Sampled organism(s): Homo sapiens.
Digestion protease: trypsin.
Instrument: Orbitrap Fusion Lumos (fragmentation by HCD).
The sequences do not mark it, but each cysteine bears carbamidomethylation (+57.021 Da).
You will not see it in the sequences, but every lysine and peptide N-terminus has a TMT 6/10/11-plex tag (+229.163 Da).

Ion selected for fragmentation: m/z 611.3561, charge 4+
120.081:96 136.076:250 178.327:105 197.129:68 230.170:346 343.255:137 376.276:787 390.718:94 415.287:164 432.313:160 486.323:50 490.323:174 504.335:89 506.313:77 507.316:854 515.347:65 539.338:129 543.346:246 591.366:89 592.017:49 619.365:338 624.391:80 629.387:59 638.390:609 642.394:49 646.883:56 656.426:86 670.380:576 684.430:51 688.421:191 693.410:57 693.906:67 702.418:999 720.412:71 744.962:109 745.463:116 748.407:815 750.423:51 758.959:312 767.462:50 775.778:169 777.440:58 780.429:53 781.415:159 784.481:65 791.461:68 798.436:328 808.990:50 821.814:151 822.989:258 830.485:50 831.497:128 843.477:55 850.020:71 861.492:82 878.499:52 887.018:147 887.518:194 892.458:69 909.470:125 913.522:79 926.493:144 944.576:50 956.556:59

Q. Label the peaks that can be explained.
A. 376.276 = y1 | 507.316 = y2 | 670.380 = y3 | 798.436 = y4 | 926.493 = y5 | 791.461 = y9++ | 343.255 = b1 | 490.323 = b2 | 619.365 = b3 | 748.407 = b4 | 861.492 = b5 | 638.390 = b7++ | 702.418 = b8++ | 758.959 = b9++ | 822.989 = b10++ | 887.018 = b11++ | 780.429 = y4-H2O | 781.415 = y4-NH3 | 909.470 = y5-NH3 | 843.477 = b5-H2O | 629.387 = b7-H2O++ | 693.410 = b8-H2O++ | 693.906 = b8-NH3++ | 878.499 = b11-NH3++ | 591.366 = a3 | 720.412 = a4 | 415.287 = internal GK | 486.323 = internal KQ | 543.346 = internal GKQ | 656.426 = internal LGKQ | 120.081 = immonium F | 136.076 = immonium Y | 230.170 = cleaved tag | 887.518 = b11++ M+1

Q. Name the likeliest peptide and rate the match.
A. LFEELGKQIQQYMK
Confidence in the match: confident

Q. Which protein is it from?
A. Heat shock 70 kDa protein 4 (HSPA4, P34932), residues 698 to 711.